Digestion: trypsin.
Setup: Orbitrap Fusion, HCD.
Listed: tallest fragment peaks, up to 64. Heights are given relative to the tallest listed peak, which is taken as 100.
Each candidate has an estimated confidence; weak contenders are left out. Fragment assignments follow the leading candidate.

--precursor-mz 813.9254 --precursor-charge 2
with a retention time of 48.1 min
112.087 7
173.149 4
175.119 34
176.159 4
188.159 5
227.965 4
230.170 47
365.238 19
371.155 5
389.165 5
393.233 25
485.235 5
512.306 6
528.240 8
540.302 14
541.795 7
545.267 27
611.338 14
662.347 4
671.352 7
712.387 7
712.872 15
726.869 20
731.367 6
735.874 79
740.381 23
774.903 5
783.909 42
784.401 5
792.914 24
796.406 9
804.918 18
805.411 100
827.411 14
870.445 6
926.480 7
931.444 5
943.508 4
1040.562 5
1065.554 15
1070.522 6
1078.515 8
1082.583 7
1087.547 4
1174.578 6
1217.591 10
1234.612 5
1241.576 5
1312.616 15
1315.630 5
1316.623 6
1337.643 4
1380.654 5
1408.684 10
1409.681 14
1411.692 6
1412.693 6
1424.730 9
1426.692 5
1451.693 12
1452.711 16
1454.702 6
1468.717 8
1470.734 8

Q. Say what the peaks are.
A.
175.119 y1
545.267 y5
1087.547 y10
1234.612 y11
393.233 b1
540.302 b2
611.338 b3
740.381 b4
827.411 b5
926.480 b6
1082.583 b7
541.795 b7 2+
662.347 b10 2+
726.869 b11 2+
528.240 y5-NH3
870.445 y8-NH3
1070.522 y10-NH3
1217.591 y11-NH3
1065.554 b7-NH3
365.238 a1
512.306 a2
712.387 a4
804.918 p-H2O 2+
805.411 p-NH3 2+
371.155 internal-PGSE
112.087 R-NH3 immonium
230.170 cleaved tag

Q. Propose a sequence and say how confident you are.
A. (+229.16)-YFAESVRPGSER
Est. probability: 0.99

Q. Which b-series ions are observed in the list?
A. b1, b2, b3, b4, b5, b6, b7, b10 and b11.